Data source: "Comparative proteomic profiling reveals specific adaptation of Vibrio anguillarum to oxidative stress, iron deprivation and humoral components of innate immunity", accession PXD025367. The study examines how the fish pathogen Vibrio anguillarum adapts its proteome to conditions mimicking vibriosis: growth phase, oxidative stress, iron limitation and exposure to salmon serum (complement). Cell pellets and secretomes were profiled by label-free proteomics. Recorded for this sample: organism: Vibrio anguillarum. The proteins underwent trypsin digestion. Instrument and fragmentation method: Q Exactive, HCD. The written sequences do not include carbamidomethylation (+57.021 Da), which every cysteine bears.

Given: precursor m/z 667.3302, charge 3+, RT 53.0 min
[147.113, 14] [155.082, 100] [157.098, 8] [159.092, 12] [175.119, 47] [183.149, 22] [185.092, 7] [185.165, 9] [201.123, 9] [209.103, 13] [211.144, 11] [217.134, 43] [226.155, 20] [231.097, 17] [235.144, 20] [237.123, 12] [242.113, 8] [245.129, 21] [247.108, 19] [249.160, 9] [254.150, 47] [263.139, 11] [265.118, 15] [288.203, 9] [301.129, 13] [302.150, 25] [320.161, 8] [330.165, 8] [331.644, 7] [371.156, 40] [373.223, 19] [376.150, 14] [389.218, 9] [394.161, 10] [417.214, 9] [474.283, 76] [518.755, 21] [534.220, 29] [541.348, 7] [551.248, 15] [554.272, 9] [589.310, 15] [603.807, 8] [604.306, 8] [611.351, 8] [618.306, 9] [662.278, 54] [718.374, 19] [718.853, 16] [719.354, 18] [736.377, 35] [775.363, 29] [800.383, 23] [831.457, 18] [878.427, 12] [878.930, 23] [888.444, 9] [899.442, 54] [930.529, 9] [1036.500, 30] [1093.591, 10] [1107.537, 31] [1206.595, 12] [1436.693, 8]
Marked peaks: 175.119 (y1), 288.203 (y2), 474.283 (y3), 589.310 (y4), 736.377 (y5), 899.442 (y6), 1036.500 (y7), 518.755 (y7++), 1107.537 (y8), 554.272 (y8++), 1206.595 (y9), 603.807 (y9++), 1436.693 (y11), 718.853 (y11++), 800.383 (y12++), 878.427 (y14++), 618.306 (y15+++), 245.129 (b2), 302.150 (b3), 718.374 (y5-H2O), 719.354 (y5-NH3), 217.134 (a2), 155.082 (internal PG), 157.098 (internal GV), 209.103 (internal AH), 231.097 (internal TQ[Deamidated]), 235.144 (internal VY-CO), 237.123 (internal YT-CO), 247.108 (internal YT-H2O), 254.150 (internal PGV), 263.139 (internal VY), 265.118 (internal YT), 301.129 (internal HY), 320.161 (internal GVY), 330.165 (internal TQ[Deamidated]V), 376.150 (internal YTQ[Deamidated]-H2O), 394.161 (internal YTQ[Deamidated]), 417.214 (internal PGVY), 159.092 (immonium W), 604.306 (y9++ 13C), 878.930 (y14++ 13C)
Match: FPGVYTQ[Deamidated]VAHYFDWIR (firm, 98%)
PTMs: deamidation on Q7 | Chemical formula: C98H130N22O24 | Theoretical neutral mass: 1998.9628 Da | Error: +3.0 ppm | Intensity explained: 71% | Backbone bonds with an ion: 14 of 15 | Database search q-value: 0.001 | Measured neutral mass: 1998.969 Da | Order not shown by the fragments: T6-Q7